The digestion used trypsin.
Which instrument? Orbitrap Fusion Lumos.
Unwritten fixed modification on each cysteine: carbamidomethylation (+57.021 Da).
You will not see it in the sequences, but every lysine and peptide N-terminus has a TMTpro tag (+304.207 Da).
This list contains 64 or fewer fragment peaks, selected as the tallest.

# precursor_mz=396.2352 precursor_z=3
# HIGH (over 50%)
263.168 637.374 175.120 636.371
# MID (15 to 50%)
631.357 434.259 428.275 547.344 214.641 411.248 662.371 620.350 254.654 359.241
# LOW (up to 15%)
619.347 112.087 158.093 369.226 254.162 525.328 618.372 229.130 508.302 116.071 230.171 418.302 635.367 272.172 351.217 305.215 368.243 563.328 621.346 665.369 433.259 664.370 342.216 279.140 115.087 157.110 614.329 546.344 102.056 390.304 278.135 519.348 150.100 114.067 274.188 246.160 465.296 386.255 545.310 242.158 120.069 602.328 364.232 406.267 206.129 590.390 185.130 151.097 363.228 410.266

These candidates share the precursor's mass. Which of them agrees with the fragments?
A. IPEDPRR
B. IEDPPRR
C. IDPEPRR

B, sequence IEDPPRR. Matches among the b and y ions: 4 for A, 8 for B and 4 for C.

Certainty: 95%
Assignments: 102.056 (Imm-E), 112.087 (Imm-R-NH3), 157.110 (y1-H2O), 158.093 (y1-NH3), 175.120 (y1), 206.129 (y3-NH3²⁺), 214.641 (y3²⁺), 254.162 (internal-PR), 254.654 (y4-NH3²⁺), 263.168 (y4²⁺), 305.215 (tag ion), 351.217 (internal-PPR), 390.304 (a1), 410.266 (y3-H2O), 411.248 (y3-NH3), 418.302 (b1), 428.275 (y3), 508.302 (y4-NH3), 519.348 (a2), 525.328 (y4), 547.344 (b2), 662.371 (b3)